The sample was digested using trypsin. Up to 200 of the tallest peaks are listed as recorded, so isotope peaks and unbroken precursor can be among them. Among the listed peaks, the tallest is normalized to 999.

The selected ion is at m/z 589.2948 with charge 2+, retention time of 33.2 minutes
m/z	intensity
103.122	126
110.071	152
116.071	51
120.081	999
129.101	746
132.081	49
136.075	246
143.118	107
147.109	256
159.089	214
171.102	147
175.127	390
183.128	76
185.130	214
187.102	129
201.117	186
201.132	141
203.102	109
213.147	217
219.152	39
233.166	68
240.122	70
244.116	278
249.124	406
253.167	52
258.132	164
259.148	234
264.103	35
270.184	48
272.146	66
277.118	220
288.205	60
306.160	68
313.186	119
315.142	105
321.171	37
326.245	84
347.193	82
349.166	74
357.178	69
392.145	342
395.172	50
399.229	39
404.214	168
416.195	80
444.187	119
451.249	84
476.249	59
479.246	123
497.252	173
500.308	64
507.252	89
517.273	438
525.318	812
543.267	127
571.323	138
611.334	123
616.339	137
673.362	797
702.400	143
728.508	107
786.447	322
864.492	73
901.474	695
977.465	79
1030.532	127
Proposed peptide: FEDLGVGGLDR [firm, 99%]
Calculated mass: 1176.5775 Da
Mass error: -2.1 ppm
Intensity explained: 36%
Backbone bonds with an ion: 5 of 10
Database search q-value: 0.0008
Observed mass: 1176.575 Da
Interpreted peaks: imm F (120.081), a2 (249.124), internal LGV (270.184), b2 (277.118), b3 (392.145), y10-NH3 2+ (507.252), y5 (517.273), y6 (616.339), y7 (673.362), y8 (786.447), y9 (901.474)